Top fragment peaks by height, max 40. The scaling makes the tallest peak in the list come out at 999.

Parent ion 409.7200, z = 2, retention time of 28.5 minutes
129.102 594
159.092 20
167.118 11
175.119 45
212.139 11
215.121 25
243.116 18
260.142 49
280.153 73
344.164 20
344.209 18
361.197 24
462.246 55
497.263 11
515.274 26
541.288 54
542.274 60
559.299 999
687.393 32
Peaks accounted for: 175.119: y1+ +R | 361.197: y2+ +W | 462.246: y3+ +T | 559.299: y4+ +P | 280.153: y4++ | 687.393: y5+ +K | 260.142: b2+ +MK | 541.288: y4-H2O+ | 542.274: y4-NH3+ | 243.116: b2-NH3+ | 159.092: Imm-W
Likeliest peptide: MKPTWR, near certain, 99%
Modifications: none
Precursor error: -1.7 ppm
Observed mass: 817.425 Da

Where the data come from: Organism: Homo sapiens. Fragmentation: HCD.